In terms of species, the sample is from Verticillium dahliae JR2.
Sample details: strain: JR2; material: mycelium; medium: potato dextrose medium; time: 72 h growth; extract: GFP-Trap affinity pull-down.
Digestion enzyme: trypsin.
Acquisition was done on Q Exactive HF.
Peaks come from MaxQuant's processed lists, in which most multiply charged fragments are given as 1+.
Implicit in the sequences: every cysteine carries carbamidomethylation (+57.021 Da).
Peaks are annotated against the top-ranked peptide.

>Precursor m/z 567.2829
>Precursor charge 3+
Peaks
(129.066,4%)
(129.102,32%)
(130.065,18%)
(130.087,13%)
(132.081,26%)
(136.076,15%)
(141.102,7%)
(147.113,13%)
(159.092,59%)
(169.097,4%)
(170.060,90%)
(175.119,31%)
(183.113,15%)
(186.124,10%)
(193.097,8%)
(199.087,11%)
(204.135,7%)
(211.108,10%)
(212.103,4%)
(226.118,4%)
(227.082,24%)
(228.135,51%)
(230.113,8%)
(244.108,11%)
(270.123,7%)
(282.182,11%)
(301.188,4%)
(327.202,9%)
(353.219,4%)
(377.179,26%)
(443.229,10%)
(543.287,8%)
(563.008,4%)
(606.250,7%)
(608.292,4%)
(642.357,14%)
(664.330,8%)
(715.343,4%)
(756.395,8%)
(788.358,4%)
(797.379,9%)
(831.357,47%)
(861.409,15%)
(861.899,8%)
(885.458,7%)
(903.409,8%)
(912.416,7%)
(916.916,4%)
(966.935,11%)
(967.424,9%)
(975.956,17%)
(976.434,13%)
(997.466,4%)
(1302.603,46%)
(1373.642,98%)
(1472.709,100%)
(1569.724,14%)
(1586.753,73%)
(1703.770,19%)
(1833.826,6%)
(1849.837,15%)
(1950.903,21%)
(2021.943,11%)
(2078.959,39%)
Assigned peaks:
175.12: y1
377.18: y3
606.25: y5
831.36: y7
608.29: y10++
1302.60: y11
1373.64: y12
1472.71: y13
1586.75: y14
228.14: b2
327.20: b3
1569.72: y14-NH3
211.11: b2-NH3
226.12: internal PQ
Putative IDs:
- INVASLRDPQNDSDR [99%]
Monoisotopic mass: 1698.8285 Da
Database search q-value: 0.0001
From protein: Cytochrome b-c1 complex subunit Rieske, mitochondrial (BJF96_g3603, A0A2J8D5G8)
Position in protein: 148-162
Observed mass: 1698.827 Da